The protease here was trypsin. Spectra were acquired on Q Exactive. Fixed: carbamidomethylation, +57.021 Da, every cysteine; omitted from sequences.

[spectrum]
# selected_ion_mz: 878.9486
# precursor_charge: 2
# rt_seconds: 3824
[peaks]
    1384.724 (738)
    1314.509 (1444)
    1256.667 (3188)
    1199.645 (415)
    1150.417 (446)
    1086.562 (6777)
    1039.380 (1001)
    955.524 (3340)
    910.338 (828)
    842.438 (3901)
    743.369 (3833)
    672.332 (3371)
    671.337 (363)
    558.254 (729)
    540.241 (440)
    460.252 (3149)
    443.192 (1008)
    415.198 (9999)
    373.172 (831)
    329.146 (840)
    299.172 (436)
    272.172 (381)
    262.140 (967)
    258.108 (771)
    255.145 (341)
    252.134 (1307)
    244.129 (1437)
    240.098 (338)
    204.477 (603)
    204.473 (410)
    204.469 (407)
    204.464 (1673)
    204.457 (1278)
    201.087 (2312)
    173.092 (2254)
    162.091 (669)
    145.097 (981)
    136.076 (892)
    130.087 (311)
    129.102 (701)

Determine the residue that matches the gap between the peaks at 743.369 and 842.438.
The interval measures 99.069 and matches valine (V), residue mass 99.068.

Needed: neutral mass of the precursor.
Subtract 1.00728 from the m/z and multiply the result by 2: 1755.883 Da.

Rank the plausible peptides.
TAAEQGIMIVAPDTSPR (very strong, 99%)

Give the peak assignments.
a2 145.097 | b2 173.092 | int(AE) 201.087 | int(EQ-H2O) 240.098 | b3 244.129 | y2-NH3 255.145 | int(EQ) 258.108 | y2 272.172 | int(QGI) 299.172 | int(AEQ) 329.146 | b4 373.172 | y4 460.252 | b6-H2O 540.241 | b6 558.254 | b7 671.337 | y6 672.332 | y7 743.369 | y8 842.438 | y9 955.524 | y10 1086.562 | y11 1199.645 | y12 1256.667 | y13 1384.724

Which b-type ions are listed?
b2, b3, b4, b6 and b7.